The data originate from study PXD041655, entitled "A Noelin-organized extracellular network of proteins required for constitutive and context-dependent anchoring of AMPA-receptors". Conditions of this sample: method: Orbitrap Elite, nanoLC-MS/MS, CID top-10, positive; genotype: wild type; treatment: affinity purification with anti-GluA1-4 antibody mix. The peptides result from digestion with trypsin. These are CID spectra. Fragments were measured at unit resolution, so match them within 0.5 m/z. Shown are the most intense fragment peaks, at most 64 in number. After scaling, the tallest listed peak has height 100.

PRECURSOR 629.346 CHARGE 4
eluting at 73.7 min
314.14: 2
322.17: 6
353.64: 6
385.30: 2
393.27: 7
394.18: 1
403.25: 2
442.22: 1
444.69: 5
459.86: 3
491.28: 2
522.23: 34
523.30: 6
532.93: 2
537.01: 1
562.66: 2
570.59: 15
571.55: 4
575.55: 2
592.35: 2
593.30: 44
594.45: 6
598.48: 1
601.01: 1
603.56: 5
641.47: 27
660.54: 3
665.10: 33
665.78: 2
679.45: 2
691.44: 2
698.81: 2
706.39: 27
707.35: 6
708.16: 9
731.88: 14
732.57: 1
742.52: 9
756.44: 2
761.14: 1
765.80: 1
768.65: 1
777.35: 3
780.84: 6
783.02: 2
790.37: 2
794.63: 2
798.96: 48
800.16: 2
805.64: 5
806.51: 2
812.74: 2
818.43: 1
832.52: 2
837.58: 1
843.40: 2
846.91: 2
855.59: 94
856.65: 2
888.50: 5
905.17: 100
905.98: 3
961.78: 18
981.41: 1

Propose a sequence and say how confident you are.
1) NAPLKYTSALTHDAILVIAEAFR, 0.99

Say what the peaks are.
y2: 322.17
y3: 393.27
y3 isotope: 394.18
y7++: 403.25
y8++: 459.86
y4: 522.23
y4 isotope: 523.30
b16+++ or y16-H2O+++: 570.59
y5: 593.30
y5 isotope: 594.45
b18+++: 641.47
b19+++: 665.10
y6: 706.39
y6 isotope: 707.35
b20+++: 708.16
b21+++: 731.88
b14++: 742.52
b15++: 798.96
b16++: 855.59
b17++: 905.17
b18++: 961.78